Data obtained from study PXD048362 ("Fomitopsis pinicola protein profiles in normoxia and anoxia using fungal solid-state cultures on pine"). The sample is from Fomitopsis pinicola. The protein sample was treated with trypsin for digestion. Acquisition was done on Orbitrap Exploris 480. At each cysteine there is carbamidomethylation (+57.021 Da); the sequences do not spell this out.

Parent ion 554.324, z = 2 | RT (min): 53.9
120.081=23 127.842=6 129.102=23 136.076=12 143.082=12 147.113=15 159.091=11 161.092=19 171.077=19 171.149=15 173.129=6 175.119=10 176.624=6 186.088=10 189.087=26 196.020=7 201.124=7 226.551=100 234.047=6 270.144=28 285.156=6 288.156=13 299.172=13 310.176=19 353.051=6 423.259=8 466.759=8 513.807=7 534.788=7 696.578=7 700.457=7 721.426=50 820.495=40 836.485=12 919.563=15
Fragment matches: y1 147.113; y2 310.176; y3 423.259; y6 721.426; y7 820.495; y8 919.563; b2 189.087; b3 288.156; y1-H2O 129.102; b2-H2O 171.077; b3-H2O 270.144; a2 161.092; int(TV-CO) 173.129; int(GQ) 186.088; int(TV) 201.124; int(VGQ) 285.156; int(GQL) 299.172; immonium Y 136.076
Candidates: {"STVVGQLLYK": "99%"}
Stretches of unproven order: S1-T2, G5-L7